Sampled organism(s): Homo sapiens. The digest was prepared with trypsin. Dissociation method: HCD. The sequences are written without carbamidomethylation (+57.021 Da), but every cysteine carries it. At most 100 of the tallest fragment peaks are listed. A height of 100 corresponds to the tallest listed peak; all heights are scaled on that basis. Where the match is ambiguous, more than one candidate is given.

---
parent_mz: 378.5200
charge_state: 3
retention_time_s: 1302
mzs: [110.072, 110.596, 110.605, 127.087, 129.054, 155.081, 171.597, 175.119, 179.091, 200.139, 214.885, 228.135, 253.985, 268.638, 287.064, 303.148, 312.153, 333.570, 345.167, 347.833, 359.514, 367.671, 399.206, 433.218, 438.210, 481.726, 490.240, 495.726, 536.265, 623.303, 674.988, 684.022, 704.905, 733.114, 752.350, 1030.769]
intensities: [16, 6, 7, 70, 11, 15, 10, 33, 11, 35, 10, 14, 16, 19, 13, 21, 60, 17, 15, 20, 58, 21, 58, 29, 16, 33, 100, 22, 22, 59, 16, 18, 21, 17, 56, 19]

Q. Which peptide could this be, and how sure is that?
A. GPNLESHSHR
Probability: 99%
Alternative assignments: -

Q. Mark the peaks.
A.
110.072 immonium H
127.087 a2
155.081 b2
175.119 y1
200.139 int NL-CO
228.135 int NL
268.638 y4(2+)
303.148 y5-H2O(2+)
312.153 y5(2+)
359.514 y9(3+)
367.671 y6-H2O(2+)
399.206 y3
433.218 y7(2+)
481.726 y8-NH3(2+)
490.240 y8(2+)
536.265 y4
623.303 y5
752.350 y6